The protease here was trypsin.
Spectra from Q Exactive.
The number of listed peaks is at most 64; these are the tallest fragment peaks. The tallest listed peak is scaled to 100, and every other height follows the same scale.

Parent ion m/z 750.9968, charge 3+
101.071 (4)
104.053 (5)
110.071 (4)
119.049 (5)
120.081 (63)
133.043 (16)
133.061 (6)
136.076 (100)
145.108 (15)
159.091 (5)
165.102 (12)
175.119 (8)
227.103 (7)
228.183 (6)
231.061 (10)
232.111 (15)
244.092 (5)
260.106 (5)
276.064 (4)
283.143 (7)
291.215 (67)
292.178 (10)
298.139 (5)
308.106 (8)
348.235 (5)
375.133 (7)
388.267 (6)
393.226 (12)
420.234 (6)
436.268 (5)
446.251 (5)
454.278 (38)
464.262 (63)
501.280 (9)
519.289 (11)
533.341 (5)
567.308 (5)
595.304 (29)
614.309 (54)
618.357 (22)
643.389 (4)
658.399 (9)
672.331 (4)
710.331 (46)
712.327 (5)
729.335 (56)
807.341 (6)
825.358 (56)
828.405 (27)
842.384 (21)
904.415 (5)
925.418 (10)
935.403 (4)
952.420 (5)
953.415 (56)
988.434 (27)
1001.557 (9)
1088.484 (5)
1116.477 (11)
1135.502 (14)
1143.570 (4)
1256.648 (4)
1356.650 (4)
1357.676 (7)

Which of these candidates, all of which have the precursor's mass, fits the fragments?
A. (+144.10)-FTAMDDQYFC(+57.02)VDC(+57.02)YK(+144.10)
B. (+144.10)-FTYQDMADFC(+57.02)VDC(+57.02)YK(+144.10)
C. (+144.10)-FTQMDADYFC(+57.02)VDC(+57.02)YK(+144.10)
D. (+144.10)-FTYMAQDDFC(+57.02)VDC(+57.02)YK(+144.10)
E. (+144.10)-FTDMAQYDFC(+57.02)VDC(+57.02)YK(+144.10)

Option A. b and y ions matched: 15 for A, 10 for B, 11 for C, 10 for D and 11 for E.

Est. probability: 0.99
Peak labels: 291.215 = y_1 | 454.278 = y_2 | 614.309 = y_3 | 729.335 = y_4 | 828.405 = y_5 | 988.434 = y_6 | 1135.502 = y_7 | 292.178 = b_1 | 393.226 = b_2 | 464.262 = b_3 | 595.304 = b_4 | 710.331 = b_5 | 825.358 = b_6 | 953.415 = b_7 | 1116.477 = b_8 | 446.251 = b_3-H2O | 807.341 = b_6-H2O | 935.403 = b_7-H2O | 436.268 = a_3 | 567.308 = a_4 | 925.418 = a_7 | 1088.484 = a_8 | 231.061 = int(DD) | 232.111 = int(C(+57.02)V-CO) | 244.092 = int(DQ) | 260.106 = int(C(+57.02)V) | 276.064 = int(DC(+57.02)) | 308.106 = int(FC(+57.02)) | 375.133 = int(C(+57.02)VD) | 101.071 = immonium Q | 104.053 = immonium M | 120.081 = immonium F | 133.043 = immonium C(cam) | 136.076 = immonium Y | 145.108 = cleaved tag